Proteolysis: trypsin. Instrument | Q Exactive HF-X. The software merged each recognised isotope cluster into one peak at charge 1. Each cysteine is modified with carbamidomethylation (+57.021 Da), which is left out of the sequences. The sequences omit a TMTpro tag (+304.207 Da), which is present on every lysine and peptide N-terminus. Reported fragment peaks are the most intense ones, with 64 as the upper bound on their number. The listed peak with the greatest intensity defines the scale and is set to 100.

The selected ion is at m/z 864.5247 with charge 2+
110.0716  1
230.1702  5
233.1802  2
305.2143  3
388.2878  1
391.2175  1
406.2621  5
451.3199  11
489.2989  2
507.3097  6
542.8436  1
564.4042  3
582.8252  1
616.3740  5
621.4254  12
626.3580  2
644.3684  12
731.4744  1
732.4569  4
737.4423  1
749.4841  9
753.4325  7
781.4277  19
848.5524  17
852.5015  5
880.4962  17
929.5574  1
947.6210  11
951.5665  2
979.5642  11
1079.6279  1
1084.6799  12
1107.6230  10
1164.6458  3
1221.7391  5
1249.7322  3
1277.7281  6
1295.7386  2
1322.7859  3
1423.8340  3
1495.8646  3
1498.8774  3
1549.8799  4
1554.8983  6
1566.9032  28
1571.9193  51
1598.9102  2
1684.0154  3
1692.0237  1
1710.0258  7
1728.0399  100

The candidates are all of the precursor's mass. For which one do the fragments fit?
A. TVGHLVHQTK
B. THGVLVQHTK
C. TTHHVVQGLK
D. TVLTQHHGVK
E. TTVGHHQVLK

C = TTHHVVQGLK.

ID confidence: 0.99
Peaks accounted for: 451.3199 = y1 | 564.4042 = y2 | 621.4254 = y3 | 749.4841 = y4 | 848.5524 = y5 | 947.6210 = y6 | 1084.6799 = y7 | 542.8436 = y7++ | 1221.7391 = y8 | 1322.7859 = y9 | 406.2621 = b1 | 507.3097 = b2 | 644.3684 = b3 | 781.4277 = b4 | 880.4962 = b5 | 979.5642 = b6 | 1107.6230 = b7 | 1164.6458 = b8 | 582.8252 = b8++ | 1277.7281 = b9 | 731.4744 = y4-H2O | 732.4569 = y4-NH3 | 489.2989 = b2-H2O | 626.3580 = b3-H2O | 616.3740 = a3 | 753.4325 = a4 | 852.5015 = a5 | 951.5665 = a6 | 1079.6279 = a7 | 1249.7322 = a9 | 1728.0399 = precursor | 110.0716 = immonium H | 305.2143 = intact tag